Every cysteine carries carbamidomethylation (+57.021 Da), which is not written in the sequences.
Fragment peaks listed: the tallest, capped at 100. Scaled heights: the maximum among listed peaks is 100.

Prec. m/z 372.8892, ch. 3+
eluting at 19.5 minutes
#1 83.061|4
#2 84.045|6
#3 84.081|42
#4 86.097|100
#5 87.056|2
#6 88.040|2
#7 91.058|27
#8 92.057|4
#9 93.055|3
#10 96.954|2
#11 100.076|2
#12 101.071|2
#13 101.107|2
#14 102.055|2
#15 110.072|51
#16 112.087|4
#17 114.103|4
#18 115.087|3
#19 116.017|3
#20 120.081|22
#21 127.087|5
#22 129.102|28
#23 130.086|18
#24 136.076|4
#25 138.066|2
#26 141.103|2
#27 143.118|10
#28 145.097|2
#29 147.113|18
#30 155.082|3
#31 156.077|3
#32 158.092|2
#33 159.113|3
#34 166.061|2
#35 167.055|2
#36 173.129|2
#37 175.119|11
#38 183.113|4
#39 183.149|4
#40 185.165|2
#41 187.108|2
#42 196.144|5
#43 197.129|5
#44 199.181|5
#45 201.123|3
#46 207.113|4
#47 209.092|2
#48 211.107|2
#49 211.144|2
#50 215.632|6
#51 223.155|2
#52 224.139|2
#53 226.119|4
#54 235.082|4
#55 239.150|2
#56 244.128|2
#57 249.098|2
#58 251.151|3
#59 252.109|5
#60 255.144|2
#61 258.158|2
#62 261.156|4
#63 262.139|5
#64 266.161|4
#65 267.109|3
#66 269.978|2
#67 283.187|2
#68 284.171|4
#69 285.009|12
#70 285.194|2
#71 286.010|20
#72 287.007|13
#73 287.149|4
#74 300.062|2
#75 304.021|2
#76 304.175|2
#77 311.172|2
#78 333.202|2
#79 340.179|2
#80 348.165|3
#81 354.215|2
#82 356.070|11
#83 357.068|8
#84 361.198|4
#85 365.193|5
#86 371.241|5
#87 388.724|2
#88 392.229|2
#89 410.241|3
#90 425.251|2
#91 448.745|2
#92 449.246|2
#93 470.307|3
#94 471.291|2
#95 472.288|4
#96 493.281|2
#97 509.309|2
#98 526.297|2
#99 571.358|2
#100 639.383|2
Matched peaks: 84.045 is immonium E-H2O, 84.081 is immonium K-NH3, 86.097 is immonium L/I, 87.056 is immonium N, 101.107 is immonium K, 102.055 is immonium E, 110.072 is immonium H, 129.102 is y1-H2O, 130.086 is y1-NH3, 147.113 is y1, 199.181 is a2, 207.113 is y3^2, 266.161 is y2-H2O, 284.171 is y2, 365.193 is int LNH, 388.724 is y6^2, 493.281 is y8-H2O^2, 526.297 is y4, 639.383 is y5
Rank 1: ILNHLIEHK, 99%
Chemical formula: C51H85N15O13; Mass error: +0.6 ppm; Matched intensity: 47%; Bonds covered: 6 of 8; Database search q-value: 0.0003; Measured neutral mass: 1115.646 Da

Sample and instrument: The proteins were cleaved with trypsin. Dissociation method: HCD.